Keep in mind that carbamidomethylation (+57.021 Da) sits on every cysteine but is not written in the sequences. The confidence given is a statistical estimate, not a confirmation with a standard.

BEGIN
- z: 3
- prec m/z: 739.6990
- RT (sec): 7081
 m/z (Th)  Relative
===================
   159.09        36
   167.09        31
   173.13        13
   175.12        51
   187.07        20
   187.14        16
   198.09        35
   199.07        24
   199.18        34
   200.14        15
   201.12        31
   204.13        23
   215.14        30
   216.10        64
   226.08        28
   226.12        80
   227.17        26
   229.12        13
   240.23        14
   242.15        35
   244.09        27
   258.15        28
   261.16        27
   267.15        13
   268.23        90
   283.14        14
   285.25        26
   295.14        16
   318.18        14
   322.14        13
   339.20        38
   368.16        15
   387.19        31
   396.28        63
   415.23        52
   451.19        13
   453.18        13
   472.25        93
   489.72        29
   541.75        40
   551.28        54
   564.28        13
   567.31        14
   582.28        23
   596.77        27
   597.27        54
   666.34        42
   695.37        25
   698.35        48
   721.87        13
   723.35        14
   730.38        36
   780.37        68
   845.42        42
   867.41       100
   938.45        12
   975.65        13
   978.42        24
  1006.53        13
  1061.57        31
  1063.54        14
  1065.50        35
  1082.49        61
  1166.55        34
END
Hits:
1. ENPQLLDAGITGYFFFQEK (prob. 99%)
Monoisotopic mass: 2216.0790 Da
Mass error: -1.7 ppm
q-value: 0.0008
Taxon: Homo sapiens
Observed mass: 2216.075 Da
Interpreted peaks:
551.28	y4
698.35	y5
845.42	y6
1065.50	y8
1166.55	y9
244.09	b2
582.28	b5
695.37	b6
938.45	b9
258.15	y2-18
387.19	y3-17
226.08	b2-18
451.19	b4-18
564.28	b5-18
216.10	a2
242.15	int(AGI)
322.14	int(TGY)
339.20	int(PQL)
368.16	int(GYF)
567.31	int(PQLLD)

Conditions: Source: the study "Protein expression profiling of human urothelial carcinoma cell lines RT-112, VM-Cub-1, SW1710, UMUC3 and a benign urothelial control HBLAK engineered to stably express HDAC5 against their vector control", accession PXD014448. The sample originates from Homo sapiens. Recorded for this sample: strain: UM-UC-3; material: cultured cells; genotype: empty vector control; health: urothelial carcinoma; medium: DMEM GlutaMAX with 10% fetal calf serum. The digestion used trypsin. The spectra come from Q Exactive, and fragmentation was by HCD.